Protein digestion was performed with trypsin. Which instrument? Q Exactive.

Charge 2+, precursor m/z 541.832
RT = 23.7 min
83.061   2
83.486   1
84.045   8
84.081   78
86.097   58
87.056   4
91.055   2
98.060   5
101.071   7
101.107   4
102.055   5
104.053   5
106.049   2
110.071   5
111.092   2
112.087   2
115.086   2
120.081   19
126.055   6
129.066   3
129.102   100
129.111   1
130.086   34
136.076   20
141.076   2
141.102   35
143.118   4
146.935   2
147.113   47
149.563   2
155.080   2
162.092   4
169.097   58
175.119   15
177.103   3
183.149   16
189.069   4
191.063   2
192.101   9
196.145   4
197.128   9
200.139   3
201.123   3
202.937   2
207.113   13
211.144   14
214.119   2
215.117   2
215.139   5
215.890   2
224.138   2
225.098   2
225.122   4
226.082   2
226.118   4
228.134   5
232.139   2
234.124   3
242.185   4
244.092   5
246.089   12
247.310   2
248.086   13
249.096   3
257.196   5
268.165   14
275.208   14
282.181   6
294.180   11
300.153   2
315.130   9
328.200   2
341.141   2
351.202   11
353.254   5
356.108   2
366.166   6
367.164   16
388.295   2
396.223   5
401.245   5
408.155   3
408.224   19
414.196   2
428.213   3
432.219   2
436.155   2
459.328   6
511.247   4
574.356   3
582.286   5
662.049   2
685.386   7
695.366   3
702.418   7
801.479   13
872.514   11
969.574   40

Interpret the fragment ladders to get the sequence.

Precursor m/z = 541.832, charge = 2+, neutral mass = 1081.649 Da.

y ions: C-terminus first, starting mass water plus a proton (19.018):
y1 147.113: +128.095 = K
y2 275.208: +128.095 = K
y3 388.295: +113.087 = L/I
y4 459.328: +71.033 = A
y5 574.356: +115.028 = D
y6 702.418: +128.062 = Q
y7 801.479: +99.061 = V
y8 872.514: +71.035 = A
y9 969.574: +97.060 = P
From the last y ion to the intact peptide (MH+): 113.08 = L/I

b series, read from the N-terminus, beginning at a proton (1.007):
b2 211.144: +210.137 = a gap that could be L/I + P
b3 282.181: +71.037 = A
b? 695.366: +413.185 = an unassigned stretch
The last b ion falls 369.28 short of MH+ minus water, which corresponds to an unassigned stretch

Matched peptide: IPAVQDAIKK. Calculated mass: 1081.650 Da. Note that the steps do not separate L from I.

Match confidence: 0.99
Assignments: 84.045 -> immonium Q-NH3; 84.081 -> immonium K-NH3; 86.097 -> immonium L/I; 101.071 -> immonium Q; 101.107 -> immonium K; 129.102 -> y1-H2O; 130.086 -> y1-NH3; 147.113 -> y1; 183.149 -> a2; 211.144 -> b2; 257.196 -> y2-H2O; 268.165 -> int(PAV); 275.208 -> y2; 282.181 -> b3; 300.153 -> int(DAI); 315.130 -> int(QDA); 388.295 -> y3; 396.223 -> int(PAVQ); 401.245 -> y7++; 414.196 -> int(AVQD); 428.213 -> int(QDAI); 459.328 -> y4; 511.247 -> int(PAVQD); 574.356 -> y5; 582.286 -> int(PAVQDA); 685.386 -> y6-NH3; 695.366 -> b7; 702.418 -> y6; 801.479 -> y7; 872.514 -> y8; 969.574 -> y9